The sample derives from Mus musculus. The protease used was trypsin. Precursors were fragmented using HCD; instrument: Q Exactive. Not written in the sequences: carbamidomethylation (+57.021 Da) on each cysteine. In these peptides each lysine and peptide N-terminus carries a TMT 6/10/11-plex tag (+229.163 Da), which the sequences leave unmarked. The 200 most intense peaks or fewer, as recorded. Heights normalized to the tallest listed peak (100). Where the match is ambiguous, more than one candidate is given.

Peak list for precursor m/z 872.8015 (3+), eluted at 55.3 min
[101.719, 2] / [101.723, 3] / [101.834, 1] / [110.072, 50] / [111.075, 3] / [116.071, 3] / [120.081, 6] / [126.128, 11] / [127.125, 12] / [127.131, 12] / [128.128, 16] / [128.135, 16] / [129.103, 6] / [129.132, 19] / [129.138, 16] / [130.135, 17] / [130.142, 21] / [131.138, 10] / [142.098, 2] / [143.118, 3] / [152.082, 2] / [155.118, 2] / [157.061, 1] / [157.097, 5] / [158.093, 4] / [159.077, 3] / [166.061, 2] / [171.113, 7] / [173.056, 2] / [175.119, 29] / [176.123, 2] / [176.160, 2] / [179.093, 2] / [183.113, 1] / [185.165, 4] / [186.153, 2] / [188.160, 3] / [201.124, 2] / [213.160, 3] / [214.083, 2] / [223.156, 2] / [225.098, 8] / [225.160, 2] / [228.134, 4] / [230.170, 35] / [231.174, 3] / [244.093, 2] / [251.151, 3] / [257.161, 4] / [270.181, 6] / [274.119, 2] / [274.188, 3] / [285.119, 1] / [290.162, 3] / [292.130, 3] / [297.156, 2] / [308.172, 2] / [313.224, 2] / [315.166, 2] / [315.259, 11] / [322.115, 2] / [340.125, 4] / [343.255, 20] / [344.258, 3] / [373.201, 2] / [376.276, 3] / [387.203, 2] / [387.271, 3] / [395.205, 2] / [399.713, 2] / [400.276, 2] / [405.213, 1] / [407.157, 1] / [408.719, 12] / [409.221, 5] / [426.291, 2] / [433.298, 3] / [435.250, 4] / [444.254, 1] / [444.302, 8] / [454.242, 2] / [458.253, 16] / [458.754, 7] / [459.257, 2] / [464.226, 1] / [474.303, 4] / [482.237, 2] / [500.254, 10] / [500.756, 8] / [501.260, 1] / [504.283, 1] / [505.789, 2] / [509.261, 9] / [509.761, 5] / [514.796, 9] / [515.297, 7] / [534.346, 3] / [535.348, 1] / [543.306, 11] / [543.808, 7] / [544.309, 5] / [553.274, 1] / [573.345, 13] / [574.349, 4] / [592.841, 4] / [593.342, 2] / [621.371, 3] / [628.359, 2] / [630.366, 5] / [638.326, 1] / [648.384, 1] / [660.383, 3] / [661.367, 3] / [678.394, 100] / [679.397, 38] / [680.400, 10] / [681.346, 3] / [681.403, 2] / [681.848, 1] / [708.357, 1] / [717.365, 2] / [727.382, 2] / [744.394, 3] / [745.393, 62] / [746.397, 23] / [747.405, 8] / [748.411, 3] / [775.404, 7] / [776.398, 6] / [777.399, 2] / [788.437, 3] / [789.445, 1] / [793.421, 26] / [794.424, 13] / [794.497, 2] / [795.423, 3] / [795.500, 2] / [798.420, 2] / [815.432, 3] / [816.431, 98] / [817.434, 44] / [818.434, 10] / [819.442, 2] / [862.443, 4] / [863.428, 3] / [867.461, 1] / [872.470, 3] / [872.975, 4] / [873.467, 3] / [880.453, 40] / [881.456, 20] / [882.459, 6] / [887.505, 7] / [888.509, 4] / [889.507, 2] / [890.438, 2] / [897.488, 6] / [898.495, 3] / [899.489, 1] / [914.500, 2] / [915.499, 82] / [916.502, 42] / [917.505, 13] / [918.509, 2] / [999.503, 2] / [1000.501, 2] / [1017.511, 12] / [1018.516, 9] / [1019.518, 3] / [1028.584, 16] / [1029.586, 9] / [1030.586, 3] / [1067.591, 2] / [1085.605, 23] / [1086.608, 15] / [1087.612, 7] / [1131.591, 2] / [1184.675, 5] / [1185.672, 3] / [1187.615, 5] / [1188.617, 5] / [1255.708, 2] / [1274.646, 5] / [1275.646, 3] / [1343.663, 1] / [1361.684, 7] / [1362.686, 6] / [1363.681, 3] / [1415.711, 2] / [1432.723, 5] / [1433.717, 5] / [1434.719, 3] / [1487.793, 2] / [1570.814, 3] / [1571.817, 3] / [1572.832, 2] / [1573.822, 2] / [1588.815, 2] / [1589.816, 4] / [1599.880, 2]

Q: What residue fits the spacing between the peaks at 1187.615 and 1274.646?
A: A residue mass of 87.032, that of serine (S), matches the observed gap of 87.031.

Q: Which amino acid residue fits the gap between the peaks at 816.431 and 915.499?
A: It works out to 99.068, which fits valine (V) (residue mass 99.068).

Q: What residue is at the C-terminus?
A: R = arginine.

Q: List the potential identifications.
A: {"ITEGDAVIGVASSGLHSN[Deamidated]GFSLVR": "99%"}

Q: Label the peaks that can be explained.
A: 678.394 is y6, 816.431 is b6, 915.499 is b7, 745.393 is b5, 110.072 is H immonium, 817.434 is b6 isotope, 916.502 is b7 isotope, 880.453 is y8, 679.397 is y6 isotope, 230.170 is cleaved tag, 175.119 is y1, 793.421 is y7, 1085.605 is b9, 746.397 is b5 isotope, 130.142 is reporter, 881.456 is y8 isotope, 343.255 is b1, 129.132 is reporter, 130.135 is reporter, 128.128 is reporter, 129.138 is reporter, 128.135 is reporter, 1028.584 is b8, 1086.608 is b9 isotope, 573.345 is b3, 794.424 is y7 isotope, 917.505 is b7 2nd isotope, 127.131 is reporter, 127.125 is reporter, 1017.511 is y9, 315.259 is a1, 126.128 is reporter, 680.400 is y6 2nd isotope, 500.254 is y9-H2O²⁺, 131.138 is reporter, 818.434 is b6 2nd isotope, 509.261 is y9²⁺, 1018.516 is y9 isotope, 1029.586 is b8 isotope, 747.405 is b5 2nd isotope, 225.098 is internal HS, 500.756 is y9-H2O²⁺ isotope, 444.302 is b2, 887.505 is a7, 1361.684 is y13, 775.404 is y7-H2O, 171.113 is internal AV, 1087.612 is b9 2nd isotope, 882.459 is y8 2nd isotope, 776.398 is y7-NH3, 270.181 is internal VIG, 120.081 is F immonium, 897.488 is b7-H2O, 1362.686 is y13 isotope, 129.103 is internal GV-CO, 630.366 is b4, 1432.723 is y14, 157.097 is internal GV, 509.761 is y9²⁺ isotope, 1187.615 is y11, 1188.617 is y11 isotope, 1184.675 is b10, 1274.646 is y12, 1433.717 is y14 isotope, 474.303 is y4, 158.093 is y1-NH3, 888.509 is a7 isotope, 340.125 is internal HSN[Deamidated], 574.349 is b3 isotope, 185.165 is internal VI-CO, 257.161 is y2-NH3, 862.443 is y8-H2O, 1589.816 is y16 isotope, 228.134 is internal GVA, 1363.681 is y13 2nd isotope, 788.437 is a6, 387.271 is y3, 661.367 is y6-NH3, 898.495 is b7-H2O isotope, 111.075 is H immonium isotope, 748.411 is b5 3rd isotope, 863.428 is y8-NH3, 143.118 is internal AV-CO, 231.174 is cleaved tag isotope, 1030.586 is b8 2nd isotope, 1019.518 is y9 2nd isotope, 795.423 is y7 2nd isotope, 681.346 is y13²⁺, 1185.672 is b10 isotope, 660.383 is y6-H2O, 344.258 is b1 isotope, 159.077 is internal AS, 251.151 is internal LH, 1434.719 is y14 2nd isotope, 1275.646 is y12 isotope, 274.188 is y2, 621.371 is y5, 213.160 is internal VI, 292.130 is internal GFS, 1588.815 is y16, 918.509 is b7 3rd isotope, 426.291 is b2-H2O, 274.119 is internal GFS-H2O, 681.403 is y6 3rd isotope, 176.123 is y1 isotope, 1599.880 is b15, 999.503 is y9-H2O, 173.056 is internal GD, 1255.708 is b11, 777.399 is y7-NH3 isotope, 798.420 is b6-H2O, 889.507 is a7 2nd isotope, 223.156 is internal LH-CO, 244.093 is internal GDA, 322.115 is internal HSN[Deamidated]-H2O, 201.124 is internal SL, 1000.501 is y9-H2O isotope, 1067.591 is b9-H2O, 315.166 is internal GVAS, 395.205 is internal SGLH, 727.382 is b5-H2O, 308.172 is internal GLH, 819.442 is b6 3rd isotope, 405.213 is internal GFSL, 501.260 is y9-H2O²⁺ 2nd isotope, 681.848 is y13²⁺ isotope, 789.445 is a6 isotope, 407.157 is internal SN[Deamidated]GF, 1343.663 is y13-H2O, 183.113 is internal SL-H2O

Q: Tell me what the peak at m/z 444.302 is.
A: Assignment for m/z 444.302: b2, i.e. the first 2 residues (IT), charge 1+.

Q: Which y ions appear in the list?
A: y1, y2, y3, y4, y5, y6, y7, y8, y9, y11, y12, y13, y14 and y16.

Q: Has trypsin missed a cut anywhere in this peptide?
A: No missed sites.

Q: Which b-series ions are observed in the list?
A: b1, b2, b3, b4, b5, b6, b7, b8, b9, b10, b11 and b15.